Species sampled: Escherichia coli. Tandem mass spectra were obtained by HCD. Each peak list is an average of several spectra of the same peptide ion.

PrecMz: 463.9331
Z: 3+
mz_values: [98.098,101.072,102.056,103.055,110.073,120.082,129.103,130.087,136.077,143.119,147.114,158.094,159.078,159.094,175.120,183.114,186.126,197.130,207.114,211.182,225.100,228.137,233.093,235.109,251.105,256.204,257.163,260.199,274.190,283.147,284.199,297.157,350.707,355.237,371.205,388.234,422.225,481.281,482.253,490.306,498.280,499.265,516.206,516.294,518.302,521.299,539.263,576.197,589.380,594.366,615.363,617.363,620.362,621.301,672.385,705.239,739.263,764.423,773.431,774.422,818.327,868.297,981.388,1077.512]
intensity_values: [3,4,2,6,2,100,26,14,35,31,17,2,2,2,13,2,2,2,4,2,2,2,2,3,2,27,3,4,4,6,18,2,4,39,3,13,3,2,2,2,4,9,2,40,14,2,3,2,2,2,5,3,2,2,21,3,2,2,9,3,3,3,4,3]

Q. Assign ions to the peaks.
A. {"175.120": "y1 +R", "274.190": "y2 +V", "388.234": "y3 +N", "516.294": "y4 +Q", "615.363": "y5 +V", "672.385": "y6 +G", "773.431": "y7 +T", "284.199": "b2 +(cam)-LI", "355.237": "b3 +A", "518.302": "b4 +Y", "158.094": "y1-NH3", "257.163": "y2-NH3", "371.205": "y3-NH3", "498.280": "y4-H2O", "499.265": "y4-NH3", "143.119": "a1", "256.204": "a2", "490.306": "a4", "159.078": "internal TG", "207.114": "internal AY-CO", "228.137": "internal VQ", "235.109": "internal AY", "101.072": "Imm-Q", "136.077": "Imm-Y", "774.422": "y7 13C"}

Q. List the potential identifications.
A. (cam)-LIAYVTGVQNVR (99%)

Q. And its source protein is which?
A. Asparagine--tRNA ligase (asnS, P0A8M0), residues 441 to 452.

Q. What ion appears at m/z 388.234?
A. mz=388.234; ion=y3; description=the last 3 residues (NVR), charge 1+

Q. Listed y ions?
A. y1, y2, y3, y4, y5, y6 and y7.